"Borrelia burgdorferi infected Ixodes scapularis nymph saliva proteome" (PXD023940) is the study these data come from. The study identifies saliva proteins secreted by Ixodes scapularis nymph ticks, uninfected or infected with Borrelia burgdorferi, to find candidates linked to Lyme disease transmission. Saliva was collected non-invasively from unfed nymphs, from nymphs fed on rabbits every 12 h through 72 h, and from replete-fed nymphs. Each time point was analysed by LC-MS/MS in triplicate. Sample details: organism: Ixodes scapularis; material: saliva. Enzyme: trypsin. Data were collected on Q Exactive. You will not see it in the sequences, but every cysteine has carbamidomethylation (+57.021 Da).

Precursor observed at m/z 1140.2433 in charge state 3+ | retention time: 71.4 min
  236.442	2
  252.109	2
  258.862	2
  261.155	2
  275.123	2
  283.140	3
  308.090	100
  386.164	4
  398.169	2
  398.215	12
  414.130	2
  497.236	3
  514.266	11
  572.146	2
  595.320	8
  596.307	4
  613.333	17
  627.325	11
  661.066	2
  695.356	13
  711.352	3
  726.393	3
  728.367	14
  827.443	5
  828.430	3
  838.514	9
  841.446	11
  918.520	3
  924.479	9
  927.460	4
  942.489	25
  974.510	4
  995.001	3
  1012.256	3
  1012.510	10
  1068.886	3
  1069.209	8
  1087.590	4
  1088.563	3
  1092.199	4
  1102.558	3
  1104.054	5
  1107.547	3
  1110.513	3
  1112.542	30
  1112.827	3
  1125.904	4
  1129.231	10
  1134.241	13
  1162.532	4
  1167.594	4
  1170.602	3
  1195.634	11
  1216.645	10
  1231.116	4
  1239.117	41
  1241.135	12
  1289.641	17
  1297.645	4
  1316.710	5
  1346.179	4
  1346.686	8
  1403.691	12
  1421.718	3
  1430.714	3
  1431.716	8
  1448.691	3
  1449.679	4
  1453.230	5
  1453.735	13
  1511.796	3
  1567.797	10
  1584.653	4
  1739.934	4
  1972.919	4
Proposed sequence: VDGNKVDLTPGVPYSHTAHDVELFTVTQHNK
Estimated confidence: 0.99
Calculated monoisotopic mass: 3417.6953 Da; Error: +3.7 ppm; Bonds covered: 17 of 30; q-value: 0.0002; Protein: Putative vitellogenin-2 (A0A4D5RGL4)
Interpreted peaks:
  1239.117 y22 2+
  1112.542 y19 2+
  942.489 b9
  613.333 b6
  1289.641 y23 2+
  728.367 b7
  1134.241 prec-H2O 3+
  1453.735 y26 2+ iso1
  1403.691 y25 2+
  398.215 y3
  514.266 b5
  1195.634 b12
  841.446 b8
  627.325 y5
  1216.645 y10
  1567.797 y13
  924.479 b9-H2O
  1346.686 y24 2+ iso1
  595.320 b6-H2O
  827.443 y7
  1453.230 y26 2+
  974.510 y8
  1087.590 y9
  1346.179 y24 2+
  386.164 b4
  596.307 b6-NH3
  1430.714 y12
  726.393 y6
  497.236 b5-NH3
  995.001 b19 2+
  252.109 internal HN
  261.155 y2